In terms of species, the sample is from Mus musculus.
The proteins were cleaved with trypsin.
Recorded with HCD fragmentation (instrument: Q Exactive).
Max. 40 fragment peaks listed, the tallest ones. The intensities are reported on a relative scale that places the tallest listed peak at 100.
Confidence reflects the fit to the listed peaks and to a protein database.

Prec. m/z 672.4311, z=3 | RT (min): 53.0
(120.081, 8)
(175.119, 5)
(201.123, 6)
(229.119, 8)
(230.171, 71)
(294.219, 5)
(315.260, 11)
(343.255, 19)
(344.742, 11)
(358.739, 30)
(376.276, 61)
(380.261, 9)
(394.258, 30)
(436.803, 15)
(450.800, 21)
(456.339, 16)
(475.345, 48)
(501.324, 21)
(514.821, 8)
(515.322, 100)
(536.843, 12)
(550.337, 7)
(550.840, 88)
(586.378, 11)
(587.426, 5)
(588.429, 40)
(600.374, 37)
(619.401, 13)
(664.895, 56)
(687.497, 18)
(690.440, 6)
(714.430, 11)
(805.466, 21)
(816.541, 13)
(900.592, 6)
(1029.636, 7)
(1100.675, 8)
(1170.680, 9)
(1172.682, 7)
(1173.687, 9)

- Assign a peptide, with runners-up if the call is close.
  (tmt)-K(tmt)EALEAVEVLVK(tmt)
Confidence: secure, 99%

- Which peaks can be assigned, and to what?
  376.276 (y1) | 475.345 (y2) | 588.429 (y3) | 687.497 (y4) | 816.541 (y5) | 587.426 (b1) | 294.219 (b1²⁺) | 358.739 (b2²⁺) | 394.258 (b3²⁺) | 900.592 (b4) | 450.800 (b4²⁺) | 1029.636 (b5) | 515.322 (b5²⁺) | 1100.675 (b6) | 550.840 (b6²⁺) | 600.374 (b7²⁺) | 664.895 (b8²⁺) | 714.430 (b9²⁺) | 201.123 (int(VE-CO)) | 229.119 (int(VE)) | 230.171 (whole tag)

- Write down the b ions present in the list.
  b1, b2, b3, b4, b5, b6, b7, b8 and b9.

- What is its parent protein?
  Cytoskeleton-associated protein 5 (Ckap5, A2AGT5), residues 297 to 308.